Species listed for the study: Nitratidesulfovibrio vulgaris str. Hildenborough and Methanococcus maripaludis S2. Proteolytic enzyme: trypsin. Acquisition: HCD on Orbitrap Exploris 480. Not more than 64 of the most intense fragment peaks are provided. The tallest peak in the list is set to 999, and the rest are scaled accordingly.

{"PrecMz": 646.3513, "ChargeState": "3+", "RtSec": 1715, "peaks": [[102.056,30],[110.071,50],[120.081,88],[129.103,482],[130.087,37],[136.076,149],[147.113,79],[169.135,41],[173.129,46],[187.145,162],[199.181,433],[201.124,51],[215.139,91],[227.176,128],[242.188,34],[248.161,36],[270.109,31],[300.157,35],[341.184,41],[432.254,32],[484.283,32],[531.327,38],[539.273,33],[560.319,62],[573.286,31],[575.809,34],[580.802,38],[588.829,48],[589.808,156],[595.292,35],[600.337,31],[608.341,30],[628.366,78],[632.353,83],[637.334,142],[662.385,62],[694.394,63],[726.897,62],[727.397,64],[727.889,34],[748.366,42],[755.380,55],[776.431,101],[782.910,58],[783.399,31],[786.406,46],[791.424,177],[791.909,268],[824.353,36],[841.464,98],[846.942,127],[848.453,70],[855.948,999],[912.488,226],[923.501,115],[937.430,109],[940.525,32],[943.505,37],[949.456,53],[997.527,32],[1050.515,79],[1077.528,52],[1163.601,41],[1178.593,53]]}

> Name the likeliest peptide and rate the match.
LIEEENRLVFYVERK [90%]

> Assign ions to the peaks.
102.06 -> E immonium | 120.08 -> F immonium | 129.10 -> y1-H2O | 130.09 -> y1-NH3 | 136.08 -> Y immonium | 147.11 -> y1 | 199.18 -> a2 | 227.18 -> b2 | 432.25 -> y3 | 531.33 -> y4 | 662.39 -> y10^2+ | 694.39 -> y5 | 726.90 -> y11^2+ | 727.40 -> y11^2+ M+1 | 782.91 -> y12-NH3^2+ | 791.42 -> y12^2+ | 841.46 -> y6 | 846.94 -> y13-H2O^2+ | 855.95 -> y13^2+ | 912.49 -> y14^2+ | 923.50 -> y7-NH3 | 940.53 -> y7 | 997.53 -> b8

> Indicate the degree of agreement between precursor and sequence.
The mass error is -5.0 ppm, as the calculated m/z is 646.3545.

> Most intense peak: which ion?
The m/z 855.948 peak is y13^2+, meaning the last 13 residues (EEENRLVFYVERK), charge 2+.

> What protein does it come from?
Large ribosomal subunit protein uL23 (rpl23, Q6LX09, Methanococcus maripaludis), residues 19 to 33.

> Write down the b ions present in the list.
b2 and b8.